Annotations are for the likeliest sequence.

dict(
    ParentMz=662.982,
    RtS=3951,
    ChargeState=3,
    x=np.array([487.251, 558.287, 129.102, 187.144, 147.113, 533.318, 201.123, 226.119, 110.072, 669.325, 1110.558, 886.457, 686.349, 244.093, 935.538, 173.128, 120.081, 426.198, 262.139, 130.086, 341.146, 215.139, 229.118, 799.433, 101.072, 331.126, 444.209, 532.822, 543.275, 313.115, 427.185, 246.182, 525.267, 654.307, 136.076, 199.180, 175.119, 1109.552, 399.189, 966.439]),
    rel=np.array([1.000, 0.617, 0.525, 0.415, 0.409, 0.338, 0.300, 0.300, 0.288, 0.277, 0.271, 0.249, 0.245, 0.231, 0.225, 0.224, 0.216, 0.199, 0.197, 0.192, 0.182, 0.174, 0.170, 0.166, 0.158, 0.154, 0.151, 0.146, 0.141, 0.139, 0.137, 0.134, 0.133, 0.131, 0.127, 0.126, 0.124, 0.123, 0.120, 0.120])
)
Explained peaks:
147.11 y1
262.14 y2
487.25 y4
558.29 y5
686.35 y6
799.43 y7
886.46 y8
244.09 b2
331.13 b3
444.21 b4
543.28 b5
129.10 y1-H2O
130.09 y1-NH3
669.33 y6-NH3
313.12 b3-H2O
426.20 b4-H2O
427.19 b4-NH3
525.27 b5-H2O
654.31 b6-H2O
101.07 a1
173.13 SI-CO internal
201.12 SI internal
226.12 PQ internal
229.12 VE internal
341.15 PQD internal
Top hit: QDSIVEQDGESLQAPQDK [99%]
Modified residues: none
Elemental formula: C81H131N23O35
Monoisotopic mass: 1985.9178 Da
Matched intensity: 69%
Cleavages seen: 11 of 17
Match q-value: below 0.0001
Species: Helicobacter cinaedi
Observed mass: 1985.924 Da
Stretches of unproven order: Q1-D2, E6-E10, P15-Q16

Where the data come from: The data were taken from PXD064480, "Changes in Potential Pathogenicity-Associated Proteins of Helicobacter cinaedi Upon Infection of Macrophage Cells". The sample analysed here came from Helicobacter cinaedi CCUG 18818 = ATCC BAA-847. Protease for the digest: trypsin. Measured on Q Exactive HF.